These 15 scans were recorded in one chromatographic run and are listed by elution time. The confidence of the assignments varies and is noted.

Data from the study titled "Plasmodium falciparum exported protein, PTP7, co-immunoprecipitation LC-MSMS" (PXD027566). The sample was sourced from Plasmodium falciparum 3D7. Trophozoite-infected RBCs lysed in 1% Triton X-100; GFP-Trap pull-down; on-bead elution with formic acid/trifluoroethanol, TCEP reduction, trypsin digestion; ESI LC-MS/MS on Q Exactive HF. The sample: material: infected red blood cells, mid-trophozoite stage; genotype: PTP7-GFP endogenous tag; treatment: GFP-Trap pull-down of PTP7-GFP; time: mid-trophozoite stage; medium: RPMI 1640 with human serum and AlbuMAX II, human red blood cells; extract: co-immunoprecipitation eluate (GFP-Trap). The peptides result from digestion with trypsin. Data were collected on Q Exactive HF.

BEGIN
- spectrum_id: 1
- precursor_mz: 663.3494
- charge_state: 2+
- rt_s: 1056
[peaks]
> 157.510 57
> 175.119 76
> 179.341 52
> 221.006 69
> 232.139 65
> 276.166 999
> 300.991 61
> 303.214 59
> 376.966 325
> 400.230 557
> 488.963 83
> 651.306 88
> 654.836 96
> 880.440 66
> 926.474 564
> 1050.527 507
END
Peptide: KRDPPNINDTR (fairly confident)
PTMs: none
Cleavages seen: 3 of 10
Matched peaks: 175.119 y1 +R | 276.166 y2 +T | 926.474 y8 | 400.230 b3 +KRD | 1050.527 b9 | 654.836 precursor-NH3++ | 651.306 internal PPNIND

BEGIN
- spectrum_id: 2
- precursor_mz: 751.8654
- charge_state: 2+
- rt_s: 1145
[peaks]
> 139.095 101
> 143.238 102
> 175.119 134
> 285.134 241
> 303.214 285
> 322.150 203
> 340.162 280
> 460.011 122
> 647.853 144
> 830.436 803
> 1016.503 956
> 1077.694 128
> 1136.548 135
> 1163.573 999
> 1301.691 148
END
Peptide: TTHFGEPTAEEKR (fairly confident)
PTMs: none
Cleavages seen: 5 of 12
Matched peaks: 175.119 y1 +R | 303.214 y2 +K | 830.436 y7 | 1016.503 y9 +GE | 1163.573 y10 +F | 340.162 b3 +TTH | 322.150 b3-H2O | 285.134 internal HF

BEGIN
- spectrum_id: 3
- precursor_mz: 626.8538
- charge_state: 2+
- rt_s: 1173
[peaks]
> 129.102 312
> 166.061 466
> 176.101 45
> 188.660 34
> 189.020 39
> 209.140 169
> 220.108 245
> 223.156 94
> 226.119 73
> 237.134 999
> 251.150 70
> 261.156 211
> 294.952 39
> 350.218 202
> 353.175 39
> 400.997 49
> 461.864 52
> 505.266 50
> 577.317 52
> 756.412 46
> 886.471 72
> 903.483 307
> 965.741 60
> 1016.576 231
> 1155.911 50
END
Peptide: VHIGTKNLENK (fairly confident)
PTMs: none
Cleavages seen: 4 of 10
Matched peaks: 261.156 y2 +NK | 903.483 y8 | 1016.576 y9 +I | 577.317 y10++ +H | 237.134 b2 +VH | 350.218 b3 +I | 129.102 y1-H2O | 886.471 y8-NH3 | 209.140 a2 | 223.156 internal HI-CO | 251.150 internal HI

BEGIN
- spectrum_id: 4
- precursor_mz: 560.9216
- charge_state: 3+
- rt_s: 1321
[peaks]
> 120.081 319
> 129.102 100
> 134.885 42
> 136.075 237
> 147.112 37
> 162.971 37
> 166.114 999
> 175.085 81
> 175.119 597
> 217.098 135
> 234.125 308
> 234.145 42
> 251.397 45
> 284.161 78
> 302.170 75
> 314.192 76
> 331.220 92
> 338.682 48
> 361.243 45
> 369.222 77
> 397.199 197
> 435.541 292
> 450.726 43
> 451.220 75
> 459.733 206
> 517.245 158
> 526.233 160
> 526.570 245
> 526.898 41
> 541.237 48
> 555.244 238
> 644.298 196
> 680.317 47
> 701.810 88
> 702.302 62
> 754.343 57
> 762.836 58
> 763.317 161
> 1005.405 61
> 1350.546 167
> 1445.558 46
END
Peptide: NFDDRDQNVMDRR (leaning)
Matched peaks: 175.119 y1 +R | 331.220 y2 +R | 166.114 y2++ | 338.682 y5++ +VMD | 459.733 y7++ +QN | 517.245 y8++ +D | 435.541 y10+++ +DR | 1005.405 b8 | 1350.546 b11 +VMD | 314.192 y2-NH3 | 450.726 y7-H2O++ | 451.220 y7-NH3++ | 644.298 y10-NH3++ | 701.810 y11-NH3++ | 234.125 a2 | 555.244 precursor-NH3+++ | 120.081 immonium F

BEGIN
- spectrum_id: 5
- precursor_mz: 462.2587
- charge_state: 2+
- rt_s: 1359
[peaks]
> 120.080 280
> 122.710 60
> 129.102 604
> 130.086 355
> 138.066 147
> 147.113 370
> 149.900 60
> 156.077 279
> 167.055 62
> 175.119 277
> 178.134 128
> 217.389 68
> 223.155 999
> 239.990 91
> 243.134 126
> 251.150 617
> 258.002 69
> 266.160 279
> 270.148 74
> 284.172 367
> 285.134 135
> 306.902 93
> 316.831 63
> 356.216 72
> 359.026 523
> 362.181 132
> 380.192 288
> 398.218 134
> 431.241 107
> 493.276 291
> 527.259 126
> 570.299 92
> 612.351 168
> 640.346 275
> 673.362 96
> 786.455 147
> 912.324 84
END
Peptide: HLEIFHK (confident)
PTMs: none
Cleavages seen: 6 of 6
Matched peaks: 147.113 y1 +K | 284.172 y2 +H | 431.241 y3 +F | 673.362 y5 +EI | 786.455 y6 +L | 251.150 b2 +HL | 380.192 b3 +E | 493.276 b4 +I | 640.346 b5 +F | 129.102 y1-H2O | 130.086 y1-NH3 | 266.160 y2-H2O | 362.181 b3-H2O | 223.155 a2 | 612.351 a5 | 243.134 internal LE | 285.134 internal FH | 356.216 internal LEI | 398.218 internal IFH | 527.259 internal EIFH | 120.080 immonium F

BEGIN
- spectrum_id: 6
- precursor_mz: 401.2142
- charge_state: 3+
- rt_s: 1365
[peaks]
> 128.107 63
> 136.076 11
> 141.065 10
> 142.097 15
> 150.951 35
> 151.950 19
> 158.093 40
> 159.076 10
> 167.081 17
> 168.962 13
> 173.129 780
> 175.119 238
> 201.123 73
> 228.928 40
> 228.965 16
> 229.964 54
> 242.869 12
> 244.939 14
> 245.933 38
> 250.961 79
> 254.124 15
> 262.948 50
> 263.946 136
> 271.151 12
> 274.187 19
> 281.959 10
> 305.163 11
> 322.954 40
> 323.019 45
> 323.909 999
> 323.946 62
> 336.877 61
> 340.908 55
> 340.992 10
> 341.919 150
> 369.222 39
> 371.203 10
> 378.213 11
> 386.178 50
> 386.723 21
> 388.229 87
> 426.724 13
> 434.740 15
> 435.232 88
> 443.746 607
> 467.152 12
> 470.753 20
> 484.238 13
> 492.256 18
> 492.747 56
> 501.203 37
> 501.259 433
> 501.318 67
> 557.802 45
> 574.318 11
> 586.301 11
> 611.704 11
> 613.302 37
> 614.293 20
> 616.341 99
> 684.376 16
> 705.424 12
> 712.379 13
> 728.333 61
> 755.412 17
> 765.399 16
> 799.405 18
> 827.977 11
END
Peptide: SLDNRDINVR (confident)
PTMs: none
Cleavages seen: 9 of 9
Matched peaks: 175.119 y1 +R | 274.187 y2 +V | 388.229 y3 +N | 501.318 y4 +I | 616.341 y5 +D | 386.723 y6++ +R | 443.746 y7++ +N | 501.259 y8++ +D | 557.802 y9++ +L | 201.123 b2 +SL | 158.093 y1-NH3 | 371.203 y3-NH3 | 755.412 y6-NH3 | 378.213 y6-NH3++ | 434.740 y7-H2O++ | 435.232 y7-NH3++ | 492.256 y8-H2O++ | 492.747 y8-NH3++ | 173.129 a2 | 271.151 internal NR | 386.178 internal DNR | 501.203 internal DNRD

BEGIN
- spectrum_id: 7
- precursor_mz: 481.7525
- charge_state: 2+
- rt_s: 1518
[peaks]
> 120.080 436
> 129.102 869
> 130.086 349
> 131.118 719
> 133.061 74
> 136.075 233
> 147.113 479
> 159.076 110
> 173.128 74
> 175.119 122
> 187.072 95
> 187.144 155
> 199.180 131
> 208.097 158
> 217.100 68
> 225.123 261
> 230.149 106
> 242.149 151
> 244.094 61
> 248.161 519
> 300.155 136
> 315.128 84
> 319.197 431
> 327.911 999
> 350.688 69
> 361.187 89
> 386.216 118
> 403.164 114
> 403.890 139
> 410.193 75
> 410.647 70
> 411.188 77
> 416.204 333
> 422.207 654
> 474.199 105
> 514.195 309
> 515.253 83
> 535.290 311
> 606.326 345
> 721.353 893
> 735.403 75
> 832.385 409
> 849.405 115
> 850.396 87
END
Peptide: IQDALCATK (confident)
PTMs: none
Cleavages seen: 8 of 8
Matched peaks: 147.113 y1 +K | 248.161 y2 +T | 319.197 y3 +A | 422.207 y4 +C | 535.290 y5 +L | 606.326 y6 +A | 721.353 y7 +D | 849.405 y8 +Q | 242.149 b2 +IQ | 129.102 y1-H2O | 130.086 y1-NH3 | 230.149 y2-H2O | 832.385 y8-NH3 | 416.204 y8-H2O++ | 225.123 b2-NH3 | 411.188 b4-NH3 | 159.076 internal DA-CO | 187.072 internal DA | 217.100 internal LC | 244.094 internal QD | 300.155 internal DAL | 315.128 internal QDA | 403.164 internal DALC

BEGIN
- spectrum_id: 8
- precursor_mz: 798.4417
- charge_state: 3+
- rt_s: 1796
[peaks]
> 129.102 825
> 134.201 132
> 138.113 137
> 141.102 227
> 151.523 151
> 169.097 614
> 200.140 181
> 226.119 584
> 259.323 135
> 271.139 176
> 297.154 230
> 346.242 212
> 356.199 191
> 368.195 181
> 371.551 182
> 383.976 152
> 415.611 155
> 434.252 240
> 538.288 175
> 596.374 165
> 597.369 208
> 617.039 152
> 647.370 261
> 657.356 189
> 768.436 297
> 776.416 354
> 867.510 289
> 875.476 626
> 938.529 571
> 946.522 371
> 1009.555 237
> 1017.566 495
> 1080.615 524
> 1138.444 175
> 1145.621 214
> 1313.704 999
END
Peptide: KLQNIGGGVAAAPAGAAAVETAEAKK (fairly confident)
PTMs: none
Cleavages seen: 12 of 25
Matched peaks: 346.242 y3 +AKK | 647.370 y6 +TAE | 776.416 y7 +E | 875.476 y8 +V | 946.522 y9 +A | 1017.566 y10 +A | 1145.621 y12 +GA | 1313.704 y14 +PA | 657.356 y14++ | 597.369 b5 | 768.436 b8 +GGG | 867.510 b9 +V | 434.252 b9++ | 938.529 b10 +A | 1080.615 b12 +AA | 129.102 y1-H2O | 141.102 internal AP-CO | 169.097 internal AP | 200.140 internal AK | 226.119 internal PAG | 271.139 internal GGGV | 297.154 internal APAG | 368.195 internal PAGAA

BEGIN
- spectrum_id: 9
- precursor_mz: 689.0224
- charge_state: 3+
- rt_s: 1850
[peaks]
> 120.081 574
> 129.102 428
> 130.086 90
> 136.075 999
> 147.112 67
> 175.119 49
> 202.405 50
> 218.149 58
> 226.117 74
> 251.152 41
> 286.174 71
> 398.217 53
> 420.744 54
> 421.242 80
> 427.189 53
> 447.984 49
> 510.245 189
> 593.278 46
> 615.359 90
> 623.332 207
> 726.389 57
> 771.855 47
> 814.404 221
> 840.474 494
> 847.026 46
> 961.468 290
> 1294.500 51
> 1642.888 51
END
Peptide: KPNNTTTGFYTPQFHIAK (fairly confident)
PTMs: none
Cleavages seen: 6 of 17
Matched peaks: 147.112 y1 +K | 218.149 y2 +A | 615.359 y5 +FHI | 840.474 y7 +PQ | 420.744 y7++ | 814.404 b8 | 961.468 b9 +F | 129.102 y1-H2O | 130.086 y1-NH3 | 726.389 y6-NH3 | 226.117 internal PQ | 251.152 internal HI | 398.217 internal FHI | 510.245 internal PQFH | 623.332 internal PQFHI | 120.081 immonium F | 136.075 immonium Y

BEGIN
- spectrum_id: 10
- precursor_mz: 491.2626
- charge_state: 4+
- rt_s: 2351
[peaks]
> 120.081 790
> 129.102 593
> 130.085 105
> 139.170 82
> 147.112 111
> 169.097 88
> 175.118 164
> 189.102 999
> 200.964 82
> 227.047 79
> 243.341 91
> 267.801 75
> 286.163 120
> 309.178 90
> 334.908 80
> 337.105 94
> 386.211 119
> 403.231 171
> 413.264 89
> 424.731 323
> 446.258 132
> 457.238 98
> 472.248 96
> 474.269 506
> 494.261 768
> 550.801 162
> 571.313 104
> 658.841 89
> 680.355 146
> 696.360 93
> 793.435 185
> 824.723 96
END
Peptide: RVFAFATHGLFSGPAIDR (fairly confident)
PTMs: none
Cleavages seen: 7 of 17
Matched peaks: 175.118 y1 +R | 403.231 y3 +ID | 474.269 y4 +A | 571.313 y5 +P | 286.163 y5++ | 793.435 b7 | 494.261 b9++ +HG | 550.801 b10++ +L | 696.360 b13++ +FSG | 457.238 y4-NH3 | 120.081 b2-NH3++ | 658.841 b12-H2O++ | 169.097 internal PA

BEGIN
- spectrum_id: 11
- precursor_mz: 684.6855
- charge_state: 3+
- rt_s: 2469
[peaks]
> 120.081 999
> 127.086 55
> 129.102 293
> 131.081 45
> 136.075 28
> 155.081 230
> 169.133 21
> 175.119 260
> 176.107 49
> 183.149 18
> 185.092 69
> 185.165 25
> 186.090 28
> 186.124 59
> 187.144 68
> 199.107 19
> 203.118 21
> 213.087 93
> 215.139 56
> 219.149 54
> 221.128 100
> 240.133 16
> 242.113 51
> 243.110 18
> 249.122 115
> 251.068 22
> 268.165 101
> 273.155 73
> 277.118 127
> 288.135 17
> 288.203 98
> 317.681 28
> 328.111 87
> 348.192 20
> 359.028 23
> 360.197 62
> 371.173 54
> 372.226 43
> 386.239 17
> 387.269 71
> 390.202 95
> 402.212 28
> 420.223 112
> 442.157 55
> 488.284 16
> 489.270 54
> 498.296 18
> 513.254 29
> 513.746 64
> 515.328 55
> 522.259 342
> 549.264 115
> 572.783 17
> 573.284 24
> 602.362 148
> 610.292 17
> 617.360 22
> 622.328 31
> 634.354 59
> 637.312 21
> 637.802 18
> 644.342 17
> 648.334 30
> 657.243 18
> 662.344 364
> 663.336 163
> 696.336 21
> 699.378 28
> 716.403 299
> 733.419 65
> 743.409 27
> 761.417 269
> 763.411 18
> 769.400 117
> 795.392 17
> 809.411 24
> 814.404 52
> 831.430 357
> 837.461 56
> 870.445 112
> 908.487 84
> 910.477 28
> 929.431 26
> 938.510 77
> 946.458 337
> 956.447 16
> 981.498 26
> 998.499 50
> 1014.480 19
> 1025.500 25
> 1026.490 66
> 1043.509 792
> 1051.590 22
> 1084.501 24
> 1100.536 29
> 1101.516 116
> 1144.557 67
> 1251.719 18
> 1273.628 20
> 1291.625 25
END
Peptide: SGKFEIVFTPDDNSQVLR (confident)
PTMs: none
Cleavages seen: 15 of 17
Matched peaks: 175.119 y1 +R | 288.203 y2 +L | 387.269 y3 +V | 515.328 y4 +Q | 602.362 y5 +S | 716.403 y6 +N | 831.430 y7 +D | 946.458 y8 +D | 1043.509 y9 +P | 522.259 y9++ | 1144.557 y10 +T | 572.783 y10++ | 1291.625 y11 +F | 273.155 b3 +SGK | 420.223 b4 +F | 549.264 b5 +E | 662.344 b6 +I | 761.417 b7 +V | 908.487 b8 +F | 699.378 y6-NH3 | 814.404 y7-NH3 | 929.431 y8-NH3 | 1025.500 y9-H2O | 1026.490 y9-NH3 | 513.254 y9-H2O++ | 513.746 y9-NH3++ | 637.312 y11-H2O++ | 637.802 y11-NH3++ | 402.212 b4-H2O | 644.342 b6-H2O | 743.409 b7-H2O | 634.354 a6 | 733.419 a7 | 185.092 internal PD-CO | 186.124 internal GK | 199.107 internal TP | 213.087 internal PD | 221.128 internal FT-CO | 249.122 internal FT | 277.118 internal FE | 328.111 internal PDD | 348.192 internal VFT | 390.202 internal FEI | 442.157 internal PDDN | 489.270 internal FEIV | 657.243 internal PDDNSQ | 120.081 immonium F

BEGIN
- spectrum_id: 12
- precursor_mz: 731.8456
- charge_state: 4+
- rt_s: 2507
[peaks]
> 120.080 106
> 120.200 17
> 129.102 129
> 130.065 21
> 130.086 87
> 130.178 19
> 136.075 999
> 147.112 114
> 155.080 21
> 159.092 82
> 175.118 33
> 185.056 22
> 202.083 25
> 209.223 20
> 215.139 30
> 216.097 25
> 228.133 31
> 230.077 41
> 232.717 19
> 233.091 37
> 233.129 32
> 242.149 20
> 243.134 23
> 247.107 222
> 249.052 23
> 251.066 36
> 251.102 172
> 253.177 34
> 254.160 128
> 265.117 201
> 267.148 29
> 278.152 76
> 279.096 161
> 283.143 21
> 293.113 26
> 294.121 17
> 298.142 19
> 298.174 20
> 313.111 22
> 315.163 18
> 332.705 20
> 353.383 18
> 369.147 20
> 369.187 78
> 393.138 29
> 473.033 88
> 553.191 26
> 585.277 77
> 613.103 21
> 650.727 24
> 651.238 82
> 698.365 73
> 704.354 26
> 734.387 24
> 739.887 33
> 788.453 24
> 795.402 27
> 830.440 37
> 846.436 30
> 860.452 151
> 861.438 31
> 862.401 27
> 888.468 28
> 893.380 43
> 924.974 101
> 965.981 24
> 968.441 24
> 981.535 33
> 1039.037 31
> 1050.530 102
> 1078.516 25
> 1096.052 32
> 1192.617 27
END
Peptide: EYYDYDNLELQWNKPNRYEIMK (fairly confident)
PTMs: none
Cleavages seen: 8 of 21
Matched peaks: 147.112 y1 +K | 278.152 y2 +M | 1050.530 y8 | 739.887 y11++ +WNK | 860.452 y13++ +LQ | 924.974 y14++ +E | 1096.052 y17++ +DNL | 293.113 b2 +EY | 129.102 y1-H2O | 130.086 y1-NH3 | 795.402 y12-NH3++ | 553.191 b4-H2O | 265.117 a2 | 202.083 internal DN-CO | 215.139 internal LE-CO | 228.133 internal NL | 230.077 internal DN | 242.149 internal LQ | 243.134 internal LE | 251.102 internal YD-CO | 279.096 internal YD | 393.138 internal YDN | 136.075 immonium Y | 159.092 immonium W

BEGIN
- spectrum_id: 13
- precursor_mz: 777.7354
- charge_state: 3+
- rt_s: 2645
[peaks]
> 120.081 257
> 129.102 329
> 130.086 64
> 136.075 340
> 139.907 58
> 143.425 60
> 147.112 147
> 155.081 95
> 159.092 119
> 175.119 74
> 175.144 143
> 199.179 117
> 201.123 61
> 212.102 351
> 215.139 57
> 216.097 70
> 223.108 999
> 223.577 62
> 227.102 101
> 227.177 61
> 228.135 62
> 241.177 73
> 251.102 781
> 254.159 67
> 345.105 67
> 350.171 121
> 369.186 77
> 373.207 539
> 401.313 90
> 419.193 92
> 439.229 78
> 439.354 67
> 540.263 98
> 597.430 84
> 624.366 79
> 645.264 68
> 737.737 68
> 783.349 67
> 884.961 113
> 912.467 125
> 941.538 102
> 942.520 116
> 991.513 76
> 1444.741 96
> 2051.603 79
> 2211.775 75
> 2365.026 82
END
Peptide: SYVVNPNIFGEAKPVDIDPEK (fairly confident)
PTMs: none
Cleavages seen: 7 of 20
Matched peaks: 147.112 y1 +K | 373.207 y3 +PE | 912.467 y8 | 1444.741 y13 | 884.961 y16++ +PNI | 991.513 y18++ +VN | 251.102 b2 +SY | 350.171 b3 +V | 129.102 y1-H2O | 130.086 y1-NH3 | 223.108 a2 | 212.102 internal NP | 227.102 internal PE | 228.135 internal NI | 439.229 internal NPNI | 540.263 internal PVDID | 120.081 immonium F | 136.075 immonium Y

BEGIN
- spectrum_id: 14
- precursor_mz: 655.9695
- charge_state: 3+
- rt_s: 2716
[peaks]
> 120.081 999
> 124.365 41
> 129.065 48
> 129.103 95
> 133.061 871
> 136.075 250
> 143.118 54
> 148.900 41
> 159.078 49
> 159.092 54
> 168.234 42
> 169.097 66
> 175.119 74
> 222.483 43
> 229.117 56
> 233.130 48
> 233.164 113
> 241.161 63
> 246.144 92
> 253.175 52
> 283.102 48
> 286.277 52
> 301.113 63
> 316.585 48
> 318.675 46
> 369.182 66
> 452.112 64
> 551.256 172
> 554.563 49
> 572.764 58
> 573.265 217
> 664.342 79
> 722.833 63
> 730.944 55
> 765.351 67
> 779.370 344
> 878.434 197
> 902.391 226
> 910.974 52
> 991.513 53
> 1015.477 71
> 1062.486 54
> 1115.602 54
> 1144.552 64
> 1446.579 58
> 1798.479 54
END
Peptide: no peptide assigned

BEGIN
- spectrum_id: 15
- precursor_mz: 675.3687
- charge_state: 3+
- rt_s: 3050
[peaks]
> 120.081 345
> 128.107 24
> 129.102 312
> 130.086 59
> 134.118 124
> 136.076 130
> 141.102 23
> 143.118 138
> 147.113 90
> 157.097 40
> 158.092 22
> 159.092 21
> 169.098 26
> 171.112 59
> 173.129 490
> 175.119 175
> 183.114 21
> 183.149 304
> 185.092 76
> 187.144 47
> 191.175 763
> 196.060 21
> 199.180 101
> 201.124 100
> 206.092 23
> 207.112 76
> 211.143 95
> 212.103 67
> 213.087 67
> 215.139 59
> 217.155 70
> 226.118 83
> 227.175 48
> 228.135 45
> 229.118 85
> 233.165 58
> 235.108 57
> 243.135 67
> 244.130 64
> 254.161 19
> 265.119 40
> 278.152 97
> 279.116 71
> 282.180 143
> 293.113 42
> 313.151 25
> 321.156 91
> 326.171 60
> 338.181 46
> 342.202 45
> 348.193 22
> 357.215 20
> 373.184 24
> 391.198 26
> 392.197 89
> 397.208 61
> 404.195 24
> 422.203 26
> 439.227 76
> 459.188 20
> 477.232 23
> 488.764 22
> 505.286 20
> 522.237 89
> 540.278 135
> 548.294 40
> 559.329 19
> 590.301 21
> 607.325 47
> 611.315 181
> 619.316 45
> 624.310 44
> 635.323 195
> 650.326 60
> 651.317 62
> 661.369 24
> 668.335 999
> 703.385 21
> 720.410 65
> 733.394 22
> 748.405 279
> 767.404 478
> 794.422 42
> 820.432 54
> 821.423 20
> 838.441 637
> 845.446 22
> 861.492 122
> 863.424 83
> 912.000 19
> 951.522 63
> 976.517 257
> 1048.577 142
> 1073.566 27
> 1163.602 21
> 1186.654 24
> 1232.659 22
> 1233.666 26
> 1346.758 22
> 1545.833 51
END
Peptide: DKFMLIIDPIAVGATTYR (confident)
PTMs: none
Cleavages seen: 16 of 17
Matched peaks: 175.119 y1 +R | 338.181 y2 +Y | 439.227 y3 +T | 540.278 y4 +T | 611.315 y5 +A | 668.335 y6 +G | 767.404 y7 +V | 838.441 y8 +A | 951.522 y9 +I | 1048.577 y10 +P | 1163.602 y11 +D | 244.130 b2 +DK | 391.198 b3 +F | 522.237 b4 +M | 635.323 b5 +L | 748.405 b6 +I | 861.492 b7 +I | 976.517 b8 +D | 488.764 b8++ | 1073.566 b9 +P | 1186.654 b10 +I | 158.092 y1-NH3 | 321.156 y2-NH3 | 422.203 y3-NH3 | 650.326 y6-H2O | 651.317 y6-NH3 | 820.432 y8-H2O | 821.423 y8-NH3 | 226.118 b2-H2O | 373.184 b3-H2O | 607.325 a5 | 720.410 a6 | 129.102 internal VG-CO | 143.118 internal AV-CO | 157.097 internal VG | 171.112 internal AV | 183.149 internal PI-CO | 185.092 internal DP-CO | 199.180 internal LI-CO | 201.124 internal ID-CO | 211.143 internal PI | 213.087 internal DP | 227.175 internal LI | 228.135 internal AVG | 229.118 internal ID | 265.119 internal TY | 279.116 internal FM | 282.180 internal PIA | 326.171 internal IDP | 342.202 internal IID | 392.197 internal FML | 397.208 internal DPIA | 505.286 internal FMLI | 120.081 immonium F | 136.076 immonium Y